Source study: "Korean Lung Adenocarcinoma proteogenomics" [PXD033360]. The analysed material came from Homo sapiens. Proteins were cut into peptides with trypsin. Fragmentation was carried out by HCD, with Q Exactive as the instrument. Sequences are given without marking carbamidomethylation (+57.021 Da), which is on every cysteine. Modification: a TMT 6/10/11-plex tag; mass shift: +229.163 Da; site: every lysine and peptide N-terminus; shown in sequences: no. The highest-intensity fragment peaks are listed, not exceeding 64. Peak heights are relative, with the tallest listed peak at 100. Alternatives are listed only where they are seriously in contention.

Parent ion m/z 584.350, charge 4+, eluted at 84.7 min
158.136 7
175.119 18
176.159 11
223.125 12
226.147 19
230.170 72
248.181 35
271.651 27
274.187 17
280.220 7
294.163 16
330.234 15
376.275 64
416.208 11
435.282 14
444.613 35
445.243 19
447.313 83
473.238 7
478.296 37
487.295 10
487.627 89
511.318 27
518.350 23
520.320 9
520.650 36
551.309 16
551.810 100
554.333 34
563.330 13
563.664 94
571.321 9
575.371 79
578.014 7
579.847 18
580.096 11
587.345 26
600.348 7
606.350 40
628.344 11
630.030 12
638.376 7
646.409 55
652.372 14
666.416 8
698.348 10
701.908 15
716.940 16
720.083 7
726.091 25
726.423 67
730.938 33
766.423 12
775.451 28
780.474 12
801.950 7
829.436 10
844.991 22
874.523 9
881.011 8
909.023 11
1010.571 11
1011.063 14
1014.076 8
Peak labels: y1 +K = 376.28; y2 +A = 447.31; y3 +A = 518.35; y4 +G = 575.37; y5 +A = 646.41; y6 +E = 775.45; y7 +V = 874.52; b7^2+ = 666.42; b7^3+ = 444.61; b8^2+ +E = 730.94; b8^3+ = 487.63; b9^2+ +V = 780.47; b9^3+ = 520.65; b10^2+ +E = 844.99; b10^3+ = 563.66; b11^3+ +A = 587.35; b12^2+ +G = 909.02; b12^3+ = 606.35; b13^3+ +A = 630.03; parent-H2O^4+ = 579.85; parent-NH3^4+ = 580.10; intact tag = 230.17
Proposed peptides:
1) KGSGKGEEVEAGAAK (confidence 0.99)
Molecular formula: C90[13C]16H180N22[15N]4O31; Monoisotopic mass: 2333.3726 Da; Backbone bonds with an ion: 8 of 14; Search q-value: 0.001; Protein: Inositol 1,4,5-trisphosphate-gated calcium channel ITPR3 (ITPR3, Q14573); Taxon: Homo sapiens; Measured neutral mass: 2333.371 Da